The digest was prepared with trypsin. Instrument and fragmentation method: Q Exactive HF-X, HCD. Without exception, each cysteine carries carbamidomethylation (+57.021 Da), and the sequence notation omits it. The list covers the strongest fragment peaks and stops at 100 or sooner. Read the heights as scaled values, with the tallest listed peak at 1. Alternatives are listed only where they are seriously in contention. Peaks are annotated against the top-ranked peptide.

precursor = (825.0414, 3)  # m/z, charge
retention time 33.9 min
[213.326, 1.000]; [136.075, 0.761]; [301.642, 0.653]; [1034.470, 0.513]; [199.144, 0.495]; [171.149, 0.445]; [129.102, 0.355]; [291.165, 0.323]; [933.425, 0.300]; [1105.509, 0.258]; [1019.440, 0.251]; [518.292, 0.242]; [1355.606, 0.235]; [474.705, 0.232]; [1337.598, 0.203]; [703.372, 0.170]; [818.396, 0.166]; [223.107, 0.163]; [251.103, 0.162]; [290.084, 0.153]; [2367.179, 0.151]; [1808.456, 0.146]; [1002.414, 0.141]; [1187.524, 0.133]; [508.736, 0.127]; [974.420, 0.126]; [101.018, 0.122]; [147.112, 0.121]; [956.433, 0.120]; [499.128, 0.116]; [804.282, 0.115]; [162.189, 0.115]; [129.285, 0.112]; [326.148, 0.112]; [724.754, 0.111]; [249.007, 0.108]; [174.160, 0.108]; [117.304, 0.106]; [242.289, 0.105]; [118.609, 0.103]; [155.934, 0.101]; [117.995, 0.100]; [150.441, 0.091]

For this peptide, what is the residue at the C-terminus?
That is lysine (K).

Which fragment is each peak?
* 147.112 = y1 +K
* 291.165 = y3 +SG
* 518.292 = y5 +NL
* 703.372 = y7 +GQ
* 818.396 = y8 +D
* 933.425 = y9 +D
* 1034.470 = y10 +T
* 1105.509 = y11 +A
* 1355.606 = y13 +SY
* 1187.524 = y22++
* 199.144 = b2 +VV
* 1019.440 = b9
* 129.102 = y1-H2O
* 508.736 = y10-H2O++
* 1337.598 = y13-H2O
* 1002.414 = b9-NH3
* 171.149 = a2
* 223.107 = SY-CO internal
* 251.103 = SY internal
* 136.075 = imm. Y

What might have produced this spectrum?
VVYDENNNAVSYATDDGQNLSGK
Certainty: 0.99

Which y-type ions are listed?
y1, y3, y5, y7, y8, y9, y10, y11, y13 and y22.

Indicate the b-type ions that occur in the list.
b2 and b9.